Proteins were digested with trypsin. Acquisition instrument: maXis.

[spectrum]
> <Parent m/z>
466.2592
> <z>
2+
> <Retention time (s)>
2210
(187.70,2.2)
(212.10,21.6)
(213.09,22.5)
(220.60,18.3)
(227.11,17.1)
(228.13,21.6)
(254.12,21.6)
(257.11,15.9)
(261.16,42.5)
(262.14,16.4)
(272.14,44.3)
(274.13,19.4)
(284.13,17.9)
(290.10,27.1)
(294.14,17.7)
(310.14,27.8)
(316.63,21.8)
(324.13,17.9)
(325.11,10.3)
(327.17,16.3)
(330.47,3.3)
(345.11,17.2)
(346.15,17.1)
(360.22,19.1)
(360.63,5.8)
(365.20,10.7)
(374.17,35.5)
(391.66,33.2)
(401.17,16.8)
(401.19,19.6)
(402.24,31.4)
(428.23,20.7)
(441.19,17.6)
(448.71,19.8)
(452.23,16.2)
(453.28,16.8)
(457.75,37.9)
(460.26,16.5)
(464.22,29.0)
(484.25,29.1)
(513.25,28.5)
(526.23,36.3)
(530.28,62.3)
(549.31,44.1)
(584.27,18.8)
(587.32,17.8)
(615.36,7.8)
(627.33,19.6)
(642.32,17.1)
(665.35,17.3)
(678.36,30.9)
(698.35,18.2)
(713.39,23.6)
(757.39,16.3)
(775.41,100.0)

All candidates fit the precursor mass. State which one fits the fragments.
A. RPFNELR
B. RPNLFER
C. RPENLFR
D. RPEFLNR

Candidate D: RPEFLNR. b and y ions matched: 3 for A, 3 for B, 4 for C and 6 for D.

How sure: very high
Fragment annotation:
* 402.24 = y3
* 549.31 = y4
* 678.36 = y5
* 775.41 = y6
* 530.28 = b4
* 757.39 = b6
* 272.14 = y2-NH3
* 365.20 = b3-H2O
* 513.25 = b4-NH3
* 457.75 = precursor-NH3(2+)
* 374.17 = int PEF